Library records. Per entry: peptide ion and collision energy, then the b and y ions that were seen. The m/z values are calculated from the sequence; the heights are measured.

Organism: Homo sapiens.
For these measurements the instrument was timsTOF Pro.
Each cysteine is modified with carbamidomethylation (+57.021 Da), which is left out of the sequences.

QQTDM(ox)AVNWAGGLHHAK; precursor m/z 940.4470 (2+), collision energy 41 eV
218.150	67	y(2)
257.124	34	b(2)
355.209	73	y(3)
358.172	22	b(3)
473.199	30	b(4)
492.268	100	y(4)
605.352	16	y(5)
620.234	34	b(5)
662.373	60	y(6)
691.272	18	b(6)
719.395	66	y(7)
790.340	45	b(7)
790.432	64	y(8)
904.383	18	b(8)
976.511	36	y(9)
1090.462	30	b(9)
1090.554	25	y(10)
1189.623	47	y(11)
1218.521	34	b(11)
1275.542	18	b(12)
1525.685	33	b(14)

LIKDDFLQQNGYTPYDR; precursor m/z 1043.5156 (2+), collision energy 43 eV
290.146	67	y(2)
470.297	32	b(4)
550.262	52	y(4)
585.324	59	b(5)
651.310	100	y(5)
732.393	31	b(6)
814.373	29	y(6)
845.477	39	b(7)
871.394	9	y(7)
973.535	21	b(8)
985.437	9	y(8)
1101.594	21	b(9)
1113.496	29	y(9)
1215.637	8	b(10)
1241.555	40	y(10)
1354.639	39	y(11)
1435.722	18	b(12)

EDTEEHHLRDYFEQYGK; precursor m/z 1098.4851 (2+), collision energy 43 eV
367.198	22	y(3)
495.256	100	y(4)
624.299	66	y(5)
741.269	89	b(6)
878.328	33	b(7)
1205.559	37	y(9)
1701.714	44	b(13)

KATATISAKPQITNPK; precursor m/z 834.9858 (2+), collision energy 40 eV
244.166	60	y(2)
301.187	70	b(3)
358.208	81	y(3)
372.224	17	b(4)
459.256	72	y(4)
473.272	100	b(5)
572.340	30	y(5)
586.356	69	b(6)
673.388	35	b(7)
700.399	30	y(6)
744.425	54	b(8)
797.452	48	y(7)
872.520	76	b(9)
925.547	55	y(8)
969.573	30	b(10)
996.584	31	y(9)
1083.616	53	y(10)
1097.631	43	b(11)
1196.700	69	y(11)
1210.715	48	b(12)
1297.747	40	y(12)
1368.785	48	y(13)

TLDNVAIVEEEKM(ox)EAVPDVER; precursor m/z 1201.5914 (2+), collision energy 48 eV
304.162	70	y(2)
403.230	25	y(3)
444.209	42	b(4)
518.257	42	y(4)
543.277	30	b(5)
614.314	100	b(6)
615.310	87	y(5)
714.378	27	y(6)
727.398	46	b(7)
785.415	10	y(7)
826.467	35	b(8)
1061.493	9	y(9)
1084.552	58	b(10)
1189.588	42	y(10)

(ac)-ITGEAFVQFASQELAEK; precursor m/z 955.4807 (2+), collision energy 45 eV
314.171	17	b(3)
347.193	42	y(3)
443.214	18	b(4)
460.277	34	y(4)
514.251	47	b(5)
589.319	25	y(5)
661.319	42	b(6)
760.388	100	b(7)
804.410	41	y(7)
875.447	35	y(8)
888.446	16	b(8)
1022.515	20	y(9)
1035.515	36	b(9)
1249.642	39	y(11)
1467.748	21	y(13)

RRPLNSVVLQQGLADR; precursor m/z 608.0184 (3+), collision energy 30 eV
361.183	25	y(3)
362.714	57	b(6)++
394.206	26	y(7)++
412.248	45	b(7)++
461.783	41	b(8)++
474.267	24	y(4)
518.325	42	b(9)++
531.289	28	y(5)
582.354	27	b(10)++
637.389	12	b(5)
646.383	11	b(11)++
659.347	100	y(6)
674.894	45	b(12)++
724.421	18	b(6)
731.436	39	b(13)++
787.406	26	y(7)
823.490	27	b(7)
824.468	33	b(15)++
900.490	46	y(8)
922.558	11	b(8)
999.558	6	y(9)
1163.701	9	b(10)

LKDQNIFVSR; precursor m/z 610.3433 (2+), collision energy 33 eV
262.151	100	y(2)
357.213	22	b(3)
361.219	35	y(3)
485.272	45	b(4)
508.288	53	y(4)
599.315	80	b(5)
621.372	47	y(5)
712.399	20	b(6)
735.415	19	y(6)
863.473	64	y(7)
978.500	75	y(8)
1106.595	48	y(9)

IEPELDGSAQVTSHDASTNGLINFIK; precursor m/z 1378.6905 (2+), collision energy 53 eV
243.134	78	b(2)
340.187	100	b(3)
407.265	59	y(3)
469.229	24	b(4)
521.308	86	y(4)
634.392	23	y(5)
697.340	11	b(6)
754.362	61	b(7)
804.498	11	y(7)
841.394	14	b(8)
912.431	68	b(9)
918.541	41	y(8)
1019.588	26	y(9)
1040.490	55	b(10)
1106.620	48	y(10)
1139.558	24	b(11)
1177.658	40	y(11)
1240.606	10	b(12)
1292.684	64	y(12)
1429.743	48	y(13)
1516.775	21	y(14)
1579.724	32	b(15)
1617.823	10	y(15)

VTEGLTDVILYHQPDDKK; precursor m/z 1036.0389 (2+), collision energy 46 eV
390.235	100	y(3)
602.314	69	y(5)
716.346	83	b(7)
867.432	50	y(7)
928.499	94	b(9)
1030.495	72	y(8)
1143.579	98	y(9)
1470.759	89	y(12)

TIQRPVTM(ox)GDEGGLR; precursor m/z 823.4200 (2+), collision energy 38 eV
402.246	100	y(4)
499.299	58	b(4)
531.289	22	y(5)
703.337	44	y(7)
951.420	48	y(9)
1115.551	69	b(10)
1147.541	80	y(11)
1244.594	32	b(11)

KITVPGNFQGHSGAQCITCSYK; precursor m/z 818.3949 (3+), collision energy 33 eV
310.176	49	y(2)
397.208	7	y(3)
442.302	100	b(4)
590.317	67	b(11)++
633.833	31	b(12)++
658.286	15	y(5)
662.344	56	b(13)++
697.862	32	b(14)++
706.308	49	y(12)++
710.420	48	b(7)
734.819	62	y(13)++
761.892	63	b(15)++
771.371	33	y(6)
872.383	40	y(15)++
929.404	31	y(16)++
931.401	7	y(7)
957.915	32	y(17)++
985.547	40	b(9)
1006.441	67	y(18)++
1042.568	19	b(10)
1055.975	40	y(19)++
1106.499	72	y(20)++
1154.036	52	b(21)++
1163.041	50	y(21)++
1187.518	7	y(10)
1274.550	8	y(11)

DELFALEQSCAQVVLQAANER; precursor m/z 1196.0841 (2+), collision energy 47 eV
245.077	56	b(2)
358.161	63	b(3)
418.204	23	y(3)
489.242	63	y(4)
505.229	47	b(4)
560.279	37	y(5)
576.266	24	b(5)
688.337	100	y(6)
689.350	23	b(6)
801.421	62	y(7)
818.393	59	b(7)
900.490	10	y(8)
946.452	39	b(8)
999.558	54	y(9)
1033.484	56	b(9)
1127.617	47	y(10)
1193.514	50	b(10)
1198.654	35	y(11)
1264.551	10	b(11)
1358.685	54	y(12)
1392.610	10	b(12)
1445.717	48	y(13)
1491.678	19	b(13)